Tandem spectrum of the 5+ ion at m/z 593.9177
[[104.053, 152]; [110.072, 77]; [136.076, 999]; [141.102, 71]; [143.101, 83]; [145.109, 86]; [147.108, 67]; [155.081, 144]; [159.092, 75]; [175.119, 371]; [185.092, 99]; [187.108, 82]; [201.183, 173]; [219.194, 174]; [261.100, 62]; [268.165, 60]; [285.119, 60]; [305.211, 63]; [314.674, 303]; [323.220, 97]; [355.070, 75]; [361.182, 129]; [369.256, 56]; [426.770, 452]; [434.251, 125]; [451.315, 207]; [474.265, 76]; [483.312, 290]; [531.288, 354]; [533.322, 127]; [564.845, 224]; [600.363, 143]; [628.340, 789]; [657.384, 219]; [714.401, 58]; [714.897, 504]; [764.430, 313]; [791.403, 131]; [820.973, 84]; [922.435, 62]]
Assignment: [+304.2054]-K[+304.2054]DLYANN[+0.9840]VLSGGTTMYPGIADR - 95%
Modified residues: an iTRAQ 8-plex tag on the N-terminus, an iTRAQ 8-plex tag on K1 and deamidation on N7; Formula: C116[13C]14H209N33[15N]2O41S; Calculated monoisotopic mass: 2964.5476 Da; Share of listed intensity explained: 77%; Bonds covered: 16 of 21; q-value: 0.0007
Peak labels:
104.053 immonium M
136.076 immonium Y
155.081 int. PG
175.119 y1
268.165 int. PGI
305.211 whole tag
314.674 y6++
361.182 y3
369.256 b1++
426.770 b2++
474.265 y4
483.312 b3++
531.288 y5
564.845 b4++
600.363 b5++
628.340 y6
657.384 b6++
714.897 b7++
764.430 b8++
791.403 y7
820.973 b9++
922.435 y8

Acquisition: Peptides were generated by digestion with trypsin. Instrument | Q Exactive.